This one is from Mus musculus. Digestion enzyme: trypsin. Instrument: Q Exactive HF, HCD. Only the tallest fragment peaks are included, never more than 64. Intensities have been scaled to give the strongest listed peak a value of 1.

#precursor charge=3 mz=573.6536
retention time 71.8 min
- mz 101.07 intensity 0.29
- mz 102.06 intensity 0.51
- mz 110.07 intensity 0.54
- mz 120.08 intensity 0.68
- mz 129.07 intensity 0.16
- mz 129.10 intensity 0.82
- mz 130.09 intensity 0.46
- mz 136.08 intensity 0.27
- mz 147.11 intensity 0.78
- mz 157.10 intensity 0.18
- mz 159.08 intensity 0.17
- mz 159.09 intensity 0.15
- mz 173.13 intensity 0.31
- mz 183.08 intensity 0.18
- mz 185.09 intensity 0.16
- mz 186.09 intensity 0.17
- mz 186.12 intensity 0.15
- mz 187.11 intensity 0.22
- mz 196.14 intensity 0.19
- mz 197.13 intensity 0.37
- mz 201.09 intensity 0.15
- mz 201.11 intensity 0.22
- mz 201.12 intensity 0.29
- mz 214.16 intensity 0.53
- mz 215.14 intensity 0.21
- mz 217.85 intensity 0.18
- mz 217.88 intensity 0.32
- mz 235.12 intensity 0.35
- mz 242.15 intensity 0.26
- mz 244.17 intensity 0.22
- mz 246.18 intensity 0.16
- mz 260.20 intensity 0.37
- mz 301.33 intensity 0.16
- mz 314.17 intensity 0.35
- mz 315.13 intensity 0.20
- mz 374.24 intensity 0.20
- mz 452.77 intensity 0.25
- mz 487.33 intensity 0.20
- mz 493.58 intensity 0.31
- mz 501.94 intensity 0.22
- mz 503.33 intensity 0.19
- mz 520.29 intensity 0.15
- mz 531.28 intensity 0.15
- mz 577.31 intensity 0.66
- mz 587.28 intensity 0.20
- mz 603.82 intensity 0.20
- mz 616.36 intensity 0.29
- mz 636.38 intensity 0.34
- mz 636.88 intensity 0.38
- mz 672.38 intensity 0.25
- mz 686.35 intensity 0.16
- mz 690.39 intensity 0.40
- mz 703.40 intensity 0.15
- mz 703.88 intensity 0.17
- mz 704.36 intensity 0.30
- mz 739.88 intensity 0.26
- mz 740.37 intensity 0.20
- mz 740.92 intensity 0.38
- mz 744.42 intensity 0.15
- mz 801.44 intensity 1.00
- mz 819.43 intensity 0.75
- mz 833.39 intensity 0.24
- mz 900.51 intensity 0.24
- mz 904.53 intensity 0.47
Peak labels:
  147.11 y1
  246.18 y2
  374.24 y3
  487.33 y4
  244.17 y4^2
  616.36 y5
  744.42 y6
  801.44 y7
  900.51 y8
  235.12 b2
  520.29 b5
  577.31 b6
  690.39 b7
  819.43 b8
  129.10 y1-H2O
  130.09 y1-NH3
  672.38 b7-H2O
  242.15 int. ALG
  315.13 int. GQE
  101.07 imm Q
  102.06 imm E
  110.07 imm H
Peptide: HPTALGLEVGQEIQVK - firm, 99%
Modifications: none; Elemental formula: C76H127N21O24; Theoretical neutral mass: 1717.9363 Da; Precursor mass error: +1.6 ppm; Bond coverage: 12 of 15; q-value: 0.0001